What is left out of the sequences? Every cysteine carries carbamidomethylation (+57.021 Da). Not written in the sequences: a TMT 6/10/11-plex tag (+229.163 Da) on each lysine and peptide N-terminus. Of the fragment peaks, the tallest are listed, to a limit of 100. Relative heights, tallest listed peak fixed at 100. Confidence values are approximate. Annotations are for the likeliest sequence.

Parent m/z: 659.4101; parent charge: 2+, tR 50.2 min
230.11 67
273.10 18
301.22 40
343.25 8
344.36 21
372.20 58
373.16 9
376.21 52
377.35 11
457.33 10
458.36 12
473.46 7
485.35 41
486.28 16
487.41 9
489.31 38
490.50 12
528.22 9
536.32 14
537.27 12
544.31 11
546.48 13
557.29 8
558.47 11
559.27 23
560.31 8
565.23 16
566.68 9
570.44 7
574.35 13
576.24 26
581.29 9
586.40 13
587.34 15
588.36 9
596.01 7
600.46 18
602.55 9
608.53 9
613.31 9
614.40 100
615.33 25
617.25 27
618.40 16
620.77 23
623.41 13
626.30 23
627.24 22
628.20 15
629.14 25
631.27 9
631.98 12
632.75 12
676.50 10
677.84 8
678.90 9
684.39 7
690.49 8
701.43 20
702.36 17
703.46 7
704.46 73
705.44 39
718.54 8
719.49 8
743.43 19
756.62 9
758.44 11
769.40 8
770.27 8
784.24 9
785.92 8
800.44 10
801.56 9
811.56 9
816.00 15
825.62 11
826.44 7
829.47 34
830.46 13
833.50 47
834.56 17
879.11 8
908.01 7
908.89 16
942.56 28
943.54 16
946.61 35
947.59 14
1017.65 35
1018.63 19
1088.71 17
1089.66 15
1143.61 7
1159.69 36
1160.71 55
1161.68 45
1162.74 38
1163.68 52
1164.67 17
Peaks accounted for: 614.40 -> b4; 704.46 -> y4; 372.20 -> b2; 376.21 -> y1; 833.50 -> y5; 485.35 -> b3; 301.22 -> b1; 705.44 -> y4 M+1; 489.31 -> y2; 946.61 -> y6; 1017.65 -> y7; 829.47 -> b6; 942.56 -> b7; 615.33 -> b4 M+1; 701.43 -> b5; 1018.63 -> y7 M+1; 834.56 -> y5 M+1; 486.28 -> b3 M+1; 943.54 -> b7 M+1; 947.59 -> y6 M+1; 830.46 -> b6 M+1; 490.50 -> y2 M+1; 377.35 -> y1 M+1; 457.33 -> a3; 373.16 -> b2 M+1; 684.39 -> b5-NH3
Ranked matches: {"AALESQLK": 0.99}
Modified residues: only the fixed ones
Calculated mass: 1316.8069 Da
Precursor mass error: -1.0 ppm
Bonds covered: 7 of 7
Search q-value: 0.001
Organism: Pelagomonas calceolata
Stretches of unproven order: none

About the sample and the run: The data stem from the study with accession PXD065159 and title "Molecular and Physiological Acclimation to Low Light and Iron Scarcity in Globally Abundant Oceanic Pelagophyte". The biological material was derived from Pelagomonas calceolata. The study examines how the marine pelagophyte Pelagomonas calceolata acclimates to combined iron and light limitation. Cultures grown at high or low light and iron replete, deplete, or iron-resupplied were sampled at day and night for TMT-labelled proteomics, pooled into five TMT 10-plex sets with internal reference channels and fractionated by high-pH chromatography. Recorded for this sample: strain: CCMP1756; material: cells; medium: Aquil synthetic seawater; mixed conditions: iron replete, deplete and resupply at high and low light, day and night, plus pooled reference; fraction: 10. Proteins were proteolysed with trypsin. Instrument = LTQ Orbitrap Velos; fragmentation = CID. Fragment masses are of low resolution, good to about 0.5 m/z.